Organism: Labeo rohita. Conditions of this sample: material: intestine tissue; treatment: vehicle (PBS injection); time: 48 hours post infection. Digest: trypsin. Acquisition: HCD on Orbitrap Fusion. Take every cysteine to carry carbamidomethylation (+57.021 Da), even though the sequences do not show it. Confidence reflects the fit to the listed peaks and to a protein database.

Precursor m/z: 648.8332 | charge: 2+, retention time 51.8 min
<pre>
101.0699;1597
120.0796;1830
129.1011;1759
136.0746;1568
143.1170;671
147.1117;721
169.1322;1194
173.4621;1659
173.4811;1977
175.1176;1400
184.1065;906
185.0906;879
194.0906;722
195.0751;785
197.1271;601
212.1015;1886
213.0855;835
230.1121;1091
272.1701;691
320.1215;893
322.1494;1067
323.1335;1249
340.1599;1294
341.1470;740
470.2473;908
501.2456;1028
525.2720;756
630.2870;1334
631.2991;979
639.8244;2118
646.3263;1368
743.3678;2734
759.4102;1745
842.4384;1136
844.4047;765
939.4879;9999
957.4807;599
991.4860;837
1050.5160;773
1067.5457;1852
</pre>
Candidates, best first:
1. QTQPVLEYYR, 0.99
Chemical formula: C59H89N15O18
Bonds covered: 7 of 9
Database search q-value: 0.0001
Source protein: GTP:AMP phosphotransferase AK3, mitochondrial (AK3, A0ABQ8MBJ5)
Position in protein: 178-187
Observed mass: 1295.652 Da
Peaks accounted for:
a1	101.0699
imm. Y	136.0746
PV-CO internal	169.1322
y1	175.1176
PV internal	197.1271
b2-H2O	212.1015
b2-NH3	213.0855
b2	230.1121
b3-H2O	340.1599
b3-NH3	341.1470
y7++	470.2473
y3	501.2456
y8-H2O++	525.2720
y4	630.2870
p-H2O++	639.8244
y5	743.3678
y6	842.4384
y7	939.4879
y8-NH3	1050.5160
y8	1067.5457